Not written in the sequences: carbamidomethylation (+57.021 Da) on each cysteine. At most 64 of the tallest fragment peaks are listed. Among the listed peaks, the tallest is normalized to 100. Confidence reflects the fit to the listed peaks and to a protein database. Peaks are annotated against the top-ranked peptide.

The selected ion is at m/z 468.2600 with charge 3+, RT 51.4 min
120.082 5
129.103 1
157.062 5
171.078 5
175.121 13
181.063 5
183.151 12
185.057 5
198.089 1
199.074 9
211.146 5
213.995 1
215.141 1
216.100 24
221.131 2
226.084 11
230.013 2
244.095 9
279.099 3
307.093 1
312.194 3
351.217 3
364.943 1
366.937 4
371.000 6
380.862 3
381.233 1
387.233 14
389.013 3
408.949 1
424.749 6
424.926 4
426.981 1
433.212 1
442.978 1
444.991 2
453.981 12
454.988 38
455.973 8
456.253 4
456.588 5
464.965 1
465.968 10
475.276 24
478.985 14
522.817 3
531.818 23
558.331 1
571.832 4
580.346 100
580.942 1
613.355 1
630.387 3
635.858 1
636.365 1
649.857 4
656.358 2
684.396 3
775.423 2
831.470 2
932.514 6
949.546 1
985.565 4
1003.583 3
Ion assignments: 175.121 [y1 +R]; 630.387 [y4 +WLR]; 351.217 [y5++ +A]; 424.749 [y6++ +F]; 949.546 [y7 +T]; 475.276 [y7++]; 531.818 [y8++ +L]; 580.346 [y9++ +P]; 387.233 [y9+++]; 244.095 [b2 +NE]; 684.396 [y5-NH3]; 831.470 [y6-NH3]; 932.514 [y7-NH3]; 522.817 [y8-H2O++]; 571.832 [y9-NH3++]; 635.858 [y10-H2O++]; 226.084 [b2-H2O]; 216.100 [a2]; 183.151 [internal PL-CO]; 211.146 [internal PL]; 215.141 [internal LT]; 312.194 [internal PLT]; 120.082 [imm F]; 636.365 [y10-H2O++ iso1]
Peptide matches:
  NEPLTFAWLRR (confident, 99%)
Elemental formula: C65H99N19O16
Theoretical neutral mass: 1401.7517 Da
Precursor mass error: +4.6 ppm
Share of listed intensity explained: 61%
Bond coverage: 7 of 10
Protein match: ATP-dependent RNA helicase SUPV3L1, mitochondrial (SUPV3L1, Q8IYB8)
Protein's organism: Homo sapiens
Measured neutral mass: 1401.758 Da

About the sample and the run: Derived from Homo sapiens. Proteins were digested with trypsin. Dissociation method: HCD.